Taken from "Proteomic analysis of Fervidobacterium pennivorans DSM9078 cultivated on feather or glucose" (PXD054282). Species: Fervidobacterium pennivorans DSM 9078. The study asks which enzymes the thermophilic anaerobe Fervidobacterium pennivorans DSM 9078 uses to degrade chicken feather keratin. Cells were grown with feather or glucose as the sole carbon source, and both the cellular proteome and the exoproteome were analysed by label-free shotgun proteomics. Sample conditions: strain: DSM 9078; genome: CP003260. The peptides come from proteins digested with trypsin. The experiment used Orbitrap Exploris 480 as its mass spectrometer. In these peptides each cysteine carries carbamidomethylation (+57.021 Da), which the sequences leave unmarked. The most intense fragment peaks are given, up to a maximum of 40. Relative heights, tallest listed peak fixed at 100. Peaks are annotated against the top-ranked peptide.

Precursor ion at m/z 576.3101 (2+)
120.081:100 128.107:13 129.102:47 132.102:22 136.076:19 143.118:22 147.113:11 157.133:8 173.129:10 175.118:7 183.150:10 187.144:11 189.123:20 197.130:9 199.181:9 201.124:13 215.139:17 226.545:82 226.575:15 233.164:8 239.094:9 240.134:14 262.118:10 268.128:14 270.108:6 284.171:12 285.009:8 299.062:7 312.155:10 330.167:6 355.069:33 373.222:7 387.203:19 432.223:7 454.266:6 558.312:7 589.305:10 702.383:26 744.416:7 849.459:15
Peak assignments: 132.102 -> y1, 189.123 -> y2, 373.222 -> b3, 589.305 -> b5, 702.383 -> b6, 849.459 -> b7, 432.223 -> y4-H2O, 312.155 -> int. IDT-H2O, 330.167 -> int. IDT, 120.081 -> imm. F
Match: KMIDTLFNGL 0.99
Modified residues: none
Cleavages seen: 6 of 9
Species: Fervidobacterium pennivorans
Neutral mass: 1150.606 Da
Stretches of unproven order: K1-I3, D4-T5